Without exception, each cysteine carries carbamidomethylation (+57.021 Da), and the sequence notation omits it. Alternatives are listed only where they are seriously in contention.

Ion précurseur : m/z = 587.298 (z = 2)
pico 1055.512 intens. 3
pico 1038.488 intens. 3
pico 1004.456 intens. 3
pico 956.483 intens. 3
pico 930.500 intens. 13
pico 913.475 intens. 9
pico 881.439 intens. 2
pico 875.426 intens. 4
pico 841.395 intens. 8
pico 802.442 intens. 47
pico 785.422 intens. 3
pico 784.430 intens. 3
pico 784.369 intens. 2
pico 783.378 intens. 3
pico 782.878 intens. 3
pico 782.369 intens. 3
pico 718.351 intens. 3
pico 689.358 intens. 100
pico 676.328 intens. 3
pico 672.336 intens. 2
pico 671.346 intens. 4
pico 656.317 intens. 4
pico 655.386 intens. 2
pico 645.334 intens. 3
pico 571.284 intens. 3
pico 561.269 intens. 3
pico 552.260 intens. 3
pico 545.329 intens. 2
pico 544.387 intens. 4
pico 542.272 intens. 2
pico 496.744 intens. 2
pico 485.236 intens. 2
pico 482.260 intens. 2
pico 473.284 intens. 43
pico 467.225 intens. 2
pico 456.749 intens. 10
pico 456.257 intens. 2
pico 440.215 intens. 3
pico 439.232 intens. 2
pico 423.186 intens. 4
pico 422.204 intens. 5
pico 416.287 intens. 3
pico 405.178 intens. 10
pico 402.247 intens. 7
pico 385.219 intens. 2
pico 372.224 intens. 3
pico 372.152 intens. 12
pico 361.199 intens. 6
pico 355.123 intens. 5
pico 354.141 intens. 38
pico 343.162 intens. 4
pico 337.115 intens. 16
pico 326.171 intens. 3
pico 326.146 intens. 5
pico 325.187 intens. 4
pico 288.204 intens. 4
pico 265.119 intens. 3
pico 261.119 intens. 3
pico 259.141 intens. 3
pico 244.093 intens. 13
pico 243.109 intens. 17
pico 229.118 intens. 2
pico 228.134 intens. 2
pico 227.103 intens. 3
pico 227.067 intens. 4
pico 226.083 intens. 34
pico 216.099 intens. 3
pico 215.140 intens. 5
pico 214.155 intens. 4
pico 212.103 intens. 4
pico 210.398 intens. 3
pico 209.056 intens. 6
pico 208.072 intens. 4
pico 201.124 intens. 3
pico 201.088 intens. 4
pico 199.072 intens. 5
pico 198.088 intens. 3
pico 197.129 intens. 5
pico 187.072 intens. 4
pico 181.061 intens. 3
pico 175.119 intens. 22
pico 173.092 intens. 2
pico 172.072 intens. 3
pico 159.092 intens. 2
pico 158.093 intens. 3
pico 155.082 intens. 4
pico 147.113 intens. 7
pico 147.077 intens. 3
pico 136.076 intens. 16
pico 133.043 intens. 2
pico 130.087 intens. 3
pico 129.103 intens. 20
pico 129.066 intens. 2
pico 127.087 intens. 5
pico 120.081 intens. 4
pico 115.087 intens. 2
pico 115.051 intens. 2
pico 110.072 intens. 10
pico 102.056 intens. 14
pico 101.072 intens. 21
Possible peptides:
* ENQLTDANIR | 99%
PTMs: none
Calculated monoisotopic mass: 1172.5786 Da
Backbone bonds with an ion: 7 of 9
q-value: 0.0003
What each peak is: 175.119 y1, 288.204 y2, 402.247 y3, 473.284 y4, 689.358 y6, 802.442 y7, 930.500 y8, 244.093 b2, 372.152 b3, 485.236 b4, 158.093 y1-17, 385.219 y3-17, 456.257 y4-17, 571.284 y5-17, 671.346 y6-18, 672.336 y6-17, 784.430 y7-18, 785.422 y7-17, 913.475 y8-17, 456.749 y8-18(2+), 226.083 b2-18, 227.067 b2-17, 354.141 b3-18, 355.123 b3-17, 467.225 b4-18, 102.056 a1, 216.099 a2, 187.072 int(DA), 197.129 int(LT-18), 215.140 int(LT), 228.134 int(NI), 243.109 int(NQ), 101.072 imm(Q)

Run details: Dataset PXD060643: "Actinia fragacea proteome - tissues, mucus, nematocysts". The sample was sourced from Actinia fragacea. Recorded for this sample: extract: SDT buffer protein extract, trypsin digest. The protease used was trypsin. Instrument used: Q Exactive HF. Fragmentation used: HCD.